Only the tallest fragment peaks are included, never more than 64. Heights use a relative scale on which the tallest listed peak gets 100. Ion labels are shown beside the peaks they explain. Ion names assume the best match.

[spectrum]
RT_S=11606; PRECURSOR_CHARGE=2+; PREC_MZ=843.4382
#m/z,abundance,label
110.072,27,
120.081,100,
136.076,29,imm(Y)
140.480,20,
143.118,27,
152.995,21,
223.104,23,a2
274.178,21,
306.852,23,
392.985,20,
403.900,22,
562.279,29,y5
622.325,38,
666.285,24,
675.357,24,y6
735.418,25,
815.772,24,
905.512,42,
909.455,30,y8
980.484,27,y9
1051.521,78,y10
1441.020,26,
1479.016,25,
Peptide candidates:
  SYTVAIAAYALAQMGR: good, 90%
Chemical formula: C75H120N20O22S
Calculated monoisotopic mass: 1684.8607 Da
Precursor error: +0.7 ppm
Explained intensity: 33%
Cleavages seen: 5 of 15
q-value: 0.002
Neutral mass: 1684.862 Da
Stretches of unproven order: S1-I6, Y9-A10, A12-R16

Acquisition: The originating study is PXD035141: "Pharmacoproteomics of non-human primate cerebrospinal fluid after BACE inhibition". The sample comes from Macaca mulatta. The sample: material: cerebrospinal fluid. Proteolysis was carried out with trypsin. Spectra were recorded on Q Exactive using HCD fragmentation.